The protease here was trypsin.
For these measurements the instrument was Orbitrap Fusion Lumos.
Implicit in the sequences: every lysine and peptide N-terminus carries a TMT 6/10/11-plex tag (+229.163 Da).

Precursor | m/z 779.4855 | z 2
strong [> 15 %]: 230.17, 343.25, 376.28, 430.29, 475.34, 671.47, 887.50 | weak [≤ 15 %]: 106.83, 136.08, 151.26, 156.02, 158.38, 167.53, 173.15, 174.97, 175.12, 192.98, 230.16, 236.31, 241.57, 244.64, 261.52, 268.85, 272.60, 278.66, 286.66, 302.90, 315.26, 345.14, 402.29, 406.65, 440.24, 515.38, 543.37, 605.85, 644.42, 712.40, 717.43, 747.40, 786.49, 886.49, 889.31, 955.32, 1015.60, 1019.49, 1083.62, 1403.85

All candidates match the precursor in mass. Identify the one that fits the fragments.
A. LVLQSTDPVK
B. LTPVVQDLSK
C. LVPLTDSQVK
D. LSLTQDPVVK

Answer: D

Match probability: 0.99
Ion assignments:
* 376.28 = y1
* 475.34 = y2
* 671.47 = y4
* 786.49 = y5
* 1015.60 = y7
* 343.25 = b1
* 430.29 = b2
* 543.37 = b3
* 644.42 = b4
* 887.50 = b6
* 1083.62 = b8
* 315.26 = a1
* 402.29 = a2
* 515.38 = a3
* 345.14 = internal TQD
* 230.17 = intact tag